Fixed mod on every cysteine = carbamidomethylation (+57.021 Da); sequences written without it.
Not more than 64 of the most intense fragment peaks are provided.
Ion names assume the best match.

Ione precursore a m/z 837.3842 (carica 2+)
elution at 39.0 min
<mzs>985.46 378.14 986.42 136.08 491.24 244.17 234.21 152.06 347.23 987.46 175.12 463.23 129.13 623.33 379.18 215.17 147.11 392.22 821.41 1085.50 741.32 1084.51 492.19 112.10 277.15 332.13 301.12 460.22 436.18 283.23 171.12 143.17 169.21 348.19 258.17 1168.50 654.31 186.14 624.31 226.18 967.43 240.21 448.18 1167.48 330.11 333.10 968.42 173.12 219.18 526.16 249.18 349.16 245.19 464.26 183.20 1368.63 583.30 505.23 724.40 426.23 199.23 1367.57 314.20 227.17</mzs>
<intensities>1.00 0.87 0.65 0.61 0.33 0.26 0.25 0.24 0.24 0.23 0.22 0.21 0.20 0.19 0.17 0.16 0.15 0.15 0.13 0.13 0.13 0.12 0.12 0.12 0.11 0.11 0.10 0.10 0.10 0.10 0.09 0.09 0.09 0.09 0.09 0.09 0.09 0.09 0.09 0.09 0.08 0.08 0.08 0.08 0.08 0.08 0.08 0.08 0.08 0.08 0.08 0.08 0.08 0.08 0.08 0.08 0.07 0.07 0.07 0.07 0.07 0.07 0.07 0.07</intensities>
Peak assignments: 175.12: y1 +R, 436.18: y4 +SSS, 583.30: y5 +F, 654.31: y6 +A, 741.32: y7 +S, 985.46: y9 +PF, 1084.51: y10 +V, 143.17: b2 +AA, 258.17: b3 +D, 244.17: y2-18, 332.13: y3-17, 724.40: y7-17, 967.43: y9-18, 240.21: b3-18, 426.23: b5-17, 986.42: y9 iso1
Likeliest peptide: AADGQM[Oxidation]VPFSAFSSSR
Match confidence: 99%
Precursor mass error: +1.4 ppm; Explained intensity: 32%; Protein: Multidrug efflux pump subunit AcrB (acrB, P31224); Position in protein: 793-808; Organism: Escherichia coli; Stretches of unproven order: G4-M6, P8-F9

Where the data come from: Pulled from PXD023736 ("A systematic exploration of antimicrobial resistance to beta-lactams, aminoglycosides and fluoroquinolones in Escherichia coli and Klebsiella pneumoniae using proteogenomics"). Species sampled: Escherichia coli. Overnight Mueller-Hinton II broth cultures pelleted; lysis in deoxycholate buffer with heat and sonication, reduction, alkylation, acetone precipitation, trypsin digestion; nano-LC C18 90-min gradient, Orbitrap Fusion Lumos DDA, HCD with ion trap MS/MS. Sample conditions: material: cell pellet; medium: Mueller-Hinton II broth; time: overnight culture. The protease used was trypsin. The peptide ions were fragmented by HCD; the mass spectrometer was Orbitrap Fusion Lumos. Expect fragment mass errors of up to 0.5 m/z.